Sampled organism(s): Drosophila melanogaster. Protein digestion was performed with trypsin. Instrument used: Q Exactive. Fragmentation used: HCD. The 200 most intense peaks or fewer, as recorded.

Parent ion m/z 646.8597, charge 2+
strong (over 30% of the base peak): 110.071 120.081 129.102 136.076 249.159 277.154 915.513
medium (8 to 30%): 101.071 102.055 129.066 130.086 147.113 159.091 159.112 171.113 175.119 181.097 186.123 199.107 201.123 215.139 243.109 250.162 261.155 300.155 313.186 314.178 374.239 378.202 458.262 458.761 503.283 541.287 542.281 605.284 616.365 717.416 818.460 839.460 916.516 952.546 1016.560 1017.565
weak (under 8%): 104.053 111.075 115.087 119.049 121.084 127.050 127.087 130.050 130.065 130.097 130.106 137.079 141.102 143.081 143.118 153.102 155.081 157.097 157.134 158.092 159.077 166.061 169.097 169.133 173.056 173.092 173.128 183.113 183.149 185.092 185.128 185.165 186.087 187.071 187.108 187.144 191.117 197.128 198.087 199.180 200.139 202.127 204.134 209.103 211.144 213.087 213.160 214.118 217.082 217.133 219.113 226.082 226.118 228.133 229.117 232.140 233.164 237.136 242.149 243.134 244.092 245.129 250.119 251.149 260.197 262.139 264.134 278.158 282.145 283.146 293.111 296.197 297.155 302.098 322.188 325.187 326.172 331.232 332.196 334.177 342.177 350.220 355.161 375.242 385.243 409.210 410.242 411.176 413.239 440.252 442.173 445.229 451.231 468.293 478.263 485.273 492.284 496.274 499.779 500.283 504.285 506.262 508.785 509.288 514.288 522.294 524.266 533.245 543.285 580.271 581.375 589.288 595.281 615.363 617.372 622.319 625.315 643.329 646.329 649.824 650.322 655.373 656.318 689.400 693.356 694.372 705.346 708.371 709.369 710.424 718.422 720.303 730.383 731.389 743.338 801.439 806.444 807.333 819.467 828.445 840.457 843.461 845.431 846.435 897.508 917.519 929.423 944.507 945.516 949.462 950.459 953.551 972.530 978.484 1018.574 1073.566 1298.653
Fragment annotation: 147.11: y1+ +K; 204.13: y2+ +G; 261.16: y3+ +G; 374.24: y4+ +L; 503.28: y5+ +E; 616.37: y6+ +L; 717.42: y7+ +T; 818.46: y8+ +T; 915.51: y9+ +P; 458.26: y9++; 1016.56: y10+ +T; 508.79: y10++; 277.15: b2+ +YL; 378.20: b3+ +T; 129.10: y1-H2O+; 130.09: y1-NH3+; 186.12: y2-H2O+; 187.11: y2-NH3+; 485.27: y5-H2O+; 801.44: y8-NH3+; 897.51: y9-H2O+; 499.78: y10-H2O++; 249.16: a2+; 143.12: internal-LG-CO; 171.11: internal-LG; 181.10: internal-TP-H2O; 187.14: internal-LT-CO; 197.13: internal-LT-H2O; 199.11: internal-TP; 215.14: internal-LT; 228.13: internal-LGG; 243.13: internal-LE; 282.15: internal-TPT-H2O; 300.16: internal-TPT; 413.24: internal-LTPT; 445.23: internal-TTLE; 542.28: internal-PTTLE; 102.06: Imm-E; 136.08: Imm-Y; 137.08: Imm-Y isotope; 250.16: a2+ isotope; 278.16: b2+ isotope; 283.15: internal-TPT-H2O isotope; 375.24: y4+ isotope; 458.76: y9++ isotope; 500.28: y10-H2O++ isotope; 504.29: y5+ isotope; 509.29: y10++ isotope; 543.29: internal-PTTLE isotope; 617.37: y6+ isotope; 718.42: y7+ isotope; 819.47: y8+ isotope; 916.52: y9+ isotope; 917.52: y9+ 2nd isotope; 1017.57: y10+ isotope; 1018.57: y10+ 2nd isotope
Best match: YLTPTTLELGGK
Estimated confidence: 99%
Mods: none | Formula: C59H97N13O19 | Theoretical neutral mass: 1291.7024 Da | Intensity explained: 52% | Order not shown by the fragments: Y1-L2